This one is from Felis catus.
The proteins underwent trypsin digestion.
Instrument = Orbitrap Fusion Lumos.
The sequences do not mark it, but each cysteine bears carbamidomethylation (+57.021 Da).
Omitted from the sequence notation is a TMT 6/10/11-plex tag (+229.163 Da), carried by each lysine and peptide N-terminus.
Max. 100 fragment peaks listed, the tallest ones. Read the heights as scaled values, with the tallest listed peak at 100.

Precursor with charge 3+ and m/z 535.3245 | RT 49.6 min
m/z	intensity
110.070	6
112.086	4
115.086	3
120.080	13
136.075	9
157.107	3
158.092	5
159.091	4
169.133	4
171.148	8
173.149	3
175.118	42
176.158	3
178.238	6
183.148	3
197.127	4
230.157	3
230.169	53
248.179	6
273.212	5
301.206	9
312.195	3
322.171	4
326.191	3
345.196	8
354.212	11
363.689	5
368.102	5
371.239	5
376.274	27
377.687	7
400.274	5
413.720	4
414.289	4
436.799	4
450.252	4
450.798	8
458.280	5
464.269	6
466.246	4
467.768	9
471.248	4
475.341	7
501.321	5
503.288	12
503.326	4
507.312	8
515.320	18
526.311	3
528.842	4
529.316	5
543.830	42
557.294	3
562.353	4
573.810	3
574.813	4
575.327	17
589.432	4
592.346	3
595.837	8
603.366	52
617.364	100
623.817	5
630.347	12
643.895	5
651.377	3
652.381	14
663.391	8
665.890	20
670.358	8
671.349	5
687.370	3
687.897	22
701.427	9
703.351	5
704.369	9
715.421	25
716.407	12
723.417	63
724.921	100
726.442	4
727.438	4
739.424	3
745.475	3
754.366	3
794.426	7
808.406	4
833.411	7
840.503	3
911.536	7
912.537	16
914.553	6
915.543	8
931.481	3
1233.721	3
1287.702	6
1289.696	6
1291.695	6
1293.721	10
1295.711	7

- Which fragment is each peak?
  175.12 (y1), 371.24 (y3), 575.33 (y5), 704.37 (y6), 833.41 (y7), 595.84 (y8++), 652.38 (y9++), 301.21 (b1), 414.29 (b2), 450.80 (b4++), 515.32 (b5++), 543.83 (b6++), 1233.72 (b7), 617.36 (b7++), 665.89 (b8++), 715.42 (b9++), 157.11 (y1-H2O), 158.09 (y1-NH3), 354.21 (y3-NH3), 273.21 (a1), 529.32 (p-H2O+++), 112.09 (R-NH3 immonium), 120.08 (F immonium), 230.17 (tag ion)

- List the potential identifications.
  #1 ALKEEGFPVR [very strong, 99%]

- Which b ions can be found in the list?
  b1, b2, b4, b5, b6, b7, b8 and b9.

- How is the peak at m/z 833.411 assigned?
  At m/z 833.411: y7, corresponding to the last 7 residues (EEGFPVR), charge 1+.